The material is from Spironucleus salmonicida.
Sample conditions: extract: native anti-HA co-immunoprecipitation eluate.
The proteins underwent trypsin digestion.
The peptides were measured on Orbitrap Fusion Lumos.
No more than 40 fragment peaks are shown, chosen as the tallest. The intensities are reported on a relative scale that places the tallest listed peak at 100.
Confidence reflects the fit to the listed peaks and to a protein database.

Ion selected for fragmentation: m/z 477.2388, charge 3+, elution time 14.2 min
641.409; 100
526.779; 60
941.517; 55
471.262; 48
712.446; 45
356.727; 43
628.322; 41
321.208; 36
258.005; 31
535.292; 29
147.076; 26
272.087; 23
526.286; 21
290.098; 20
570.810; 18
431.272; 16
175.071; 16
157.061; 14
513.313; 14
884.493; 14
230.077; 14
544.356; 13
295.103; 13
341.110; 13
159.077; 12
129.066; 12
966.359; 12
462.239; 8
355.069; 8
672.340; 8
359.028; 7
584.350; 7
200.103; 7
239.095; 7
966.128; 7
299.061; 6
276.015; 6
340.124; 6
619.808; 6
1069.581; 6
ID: SSDAQGGDAPLQRK
Probability: 0.99
Theoretical neutral mass: 1428.6957 Da
Bond coverage: 9 of 13
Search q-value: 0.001
Measured neutral mass: 1428.695 Da
Stretches of unproven order: G7-D8, Q12-K14
Fragment annotation: 147.08 = a2, 157.06 = b2-18, 175.07 = b2, 200.10 = internal AQ, 230.08 = internal GGD, 272.09 = b3-18, 290.10 = b3, 321.21 = y5^2, 356.73 = y6^2, 431.27 = y3, 471.26 = y9^2, 526.29 = y10-18^2, 526.78 = y10-17^2, 535.29 = y10^2, 544.36 = y4, 570.81 = y11^2, 619.81 = y12-17^2, 628.32 = y12^2, 641.41 = y5, 712.45 = y6, 884.49 = y8, 941.52 = y9, 1069.58 = y10